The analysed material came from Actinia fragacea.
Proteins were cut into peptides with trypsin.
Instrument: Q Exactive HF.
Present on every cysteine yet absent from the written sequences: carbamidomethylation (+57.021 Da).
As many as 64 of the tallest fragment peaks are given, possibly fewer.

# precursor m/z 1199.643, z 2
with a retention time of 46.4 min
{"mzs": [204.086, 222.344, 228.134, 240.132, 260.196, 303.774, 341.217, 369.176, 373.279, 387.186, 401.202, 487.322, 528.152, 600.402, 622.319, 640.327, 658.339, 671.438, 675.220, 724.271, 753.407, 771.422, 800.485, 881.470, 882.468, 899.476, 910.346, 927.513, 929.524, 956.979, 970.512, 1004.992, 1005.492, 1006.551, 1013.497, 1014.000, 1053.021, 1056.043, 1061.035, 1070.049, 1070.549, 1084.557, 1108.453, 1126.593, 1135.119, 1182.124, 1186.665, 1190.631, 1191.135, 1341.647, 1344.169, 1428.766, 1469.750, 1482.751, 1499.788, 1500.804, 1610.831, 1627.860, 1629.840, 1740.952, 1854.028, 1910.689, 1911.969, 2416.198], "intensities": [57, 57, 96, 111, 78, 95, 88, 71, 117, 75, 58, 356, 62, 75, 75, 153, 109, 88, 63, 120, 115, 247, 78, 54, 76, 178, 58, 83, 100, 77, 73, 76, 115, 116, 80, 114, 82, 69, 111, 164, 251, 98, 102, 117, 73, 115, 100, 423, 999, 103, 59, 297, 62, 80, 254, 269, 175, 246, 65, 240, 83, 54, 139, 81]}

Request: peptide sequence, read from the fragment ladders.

Precursor: m/z 1199.643; charge: 2+; neutral mass: 2397.271 Da.

y series (read from the C-terminus; start 19.018, water plus a proton):
y2 260.196: +241.178 = maybe K + L/I; order not shown
y3 373.279: +113.083 = L/I
y4 487.322: +114.043 = N
y5 600.402: +113.080 = L/I
y6 671.438: +71.036 = A
y7 800.485: +129.047 = E
y8 929.524: +129.039 = E
y10 1186.665: +257.141 = maybe E + K, or R + T; order not shown
y12 1428.766: +242.101 = maybe N + Q; order not shown
y13 1499.788: +71.022 = A
y14 1627.860: +128.072 = Q
y15 1740.952: +113.092 = L/I
y16 1854.028: +113.076 = L/I
MH+ - last y ion: 544.25 = a gap, not read here

b-ion ladder, read starting at the N-terminus, from a single proton (1.007):
b(n) 387.186: +386.179 = a gap, not read here
b(n) 658.339: +271.153 = a gap, not read here
b(n) 771.422: +113.083 = L/I
b(n) 899.476: +128.054 = Q
b(n) 970.512: +71.036 = A
b(n) 1084.557: +114.045 = N
b(n) 1341.647: +257.090 = maybe C(+57.02) + P, or E + Q; order not shown
b(n) 1469.750: +128.103 = K
b(n) 1911.969: +442.219 = a gap, not read here

Between the cleavages of b 387.186 and y 1854.028, by the precursor mass: 158.07 = maybe A + S, or G + T; order not shown
Between the cleavages of b 1084.557 and y 1186.665, by the precursor mass: 128.06 = Q
Between the cleavages of b 1341.647 and y 1186.665, by the precursor mass: 129.03 = E

The steps fix <386.179><158.07>LLQANQEKEEALNL<241.178>, where a mass stands for residues that they leave open. L is written for L/I.

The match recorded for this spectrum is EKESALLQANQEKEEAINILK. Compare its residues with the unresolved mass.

386.179 Da is EKE, whose residues add up to 386.180.
158.07 Da is SA, whose residues add up to 158.069.
241.178 Da is LK, whose residues add up to 241.179.
Its calculated mass is 2397.275 Da, and the precursor gives 2397.271.

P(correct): 0.99
Peak annotations: 1191.135 -> precursor-NH3^2, 1190.631 -> precursor-H2O^2, 487.322 -> y4, 1428.766 -> y12, 1500.804 -> y13 isotope, 1499.788 -> y13, 1070.549 -> b19^2 isotope, 771.422 -> b7, 1627.860 -> y14, 1740.952 -> y15, 899.476 -> b8, 1610.831 -> y14-NH3, 1070.049 -> b19^2, 640.327 -> b6-H2O, 1911.969 -> b17, 1126.593 -> b20^2, 373.279 -> y3, 1006.551 -> y18^2, 753.407 -> b7-H2O, 1005.492 -> b18-NH3^2 isotope, 1014.000 -> b18^2 isotope, 1061.035 -> b19-H2O^2, 240.132 -> b2-H2O, 658.339 -> b6, 1341.647 -> b12, 929.524 -> y8, 1186.665 -> y10, 1084.557 -> b10, 228.134 -> IN internal, 671.438 -> y6, 341.217 -> INI internal, 1854.028 -> y16, 927.513 -> y16^2, 1013.497 -> b18^2, 260.196 -> y2, 800.485 -> y7, 1004.992 -> b18-NH3^2, 387.186 -> b3, 600.402 -> y5, 970.512 -> b9, 1135.119 -> y20^2, 369.176 -> b3-H2O, 1469.750 -> b13, 401.202 -> ESAL internal, 881.470 -> b8-H2O